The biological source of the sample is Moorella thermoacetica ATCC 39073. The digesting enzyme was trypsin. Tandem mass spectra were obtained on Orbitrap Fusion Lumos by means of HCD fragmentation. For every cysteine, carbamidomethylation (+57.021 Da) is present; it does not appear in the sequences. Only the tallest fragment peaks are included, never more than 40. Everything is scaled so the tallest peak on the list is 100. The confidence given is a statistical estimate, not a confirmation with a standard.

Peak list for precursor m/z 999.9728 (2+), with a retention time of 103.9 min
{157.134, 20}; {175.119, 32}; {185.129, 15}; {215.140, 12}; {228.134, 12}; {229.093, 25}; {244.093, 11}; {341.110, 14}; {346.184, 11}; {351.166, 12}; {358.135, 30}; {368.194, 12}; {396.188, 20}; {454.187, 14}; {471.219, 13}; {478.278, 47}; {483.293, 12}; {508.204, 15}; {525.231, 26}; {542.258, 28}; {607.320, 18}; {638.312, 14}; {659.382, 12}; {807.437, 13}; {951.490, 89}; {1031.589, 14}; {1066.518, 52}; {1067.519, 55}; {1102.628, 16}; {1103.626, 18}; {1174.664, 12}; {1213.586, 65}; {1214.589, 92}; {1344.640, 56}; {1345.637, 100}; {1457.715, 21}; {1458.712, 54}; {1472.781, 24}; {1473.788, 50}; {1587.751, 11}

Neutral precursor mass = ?
By the relation M = (m/z − 1.00728) × 2, M is 1997.931 Da.

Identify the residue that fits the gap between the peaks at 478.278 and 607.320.
They sit 129.042 apart, and that matches glutamate (E) (residue mass 129.043).

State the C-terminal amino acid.
R = arginine.

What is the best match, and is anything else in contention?
#1 ALNNELMFDGSSIEGFVR (confidence 90%)

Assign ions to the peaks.
1214.589 (y11+ M+1), 951.490 (y9+), 1213.586 (y11+), 1067.519 (y10+ M+1), 1066.518 (y10+), 478.278 (y4+), 175.119 (y1+), 358.135 (internal NNE), 542.258 (b5+), 525.231 (b5-NH3+), 229.093 (internal NN), 1457.715 (y13+), 157.134 (a2+), 396.188 (b4-NH3+), 607.320 (y5+), 185.129 (b2+), 638.312 (b6-NH3+), 807.437 (y7+), 471.219 (internal LNNE), 228.134 (internal LN), 244.093 (internal NE)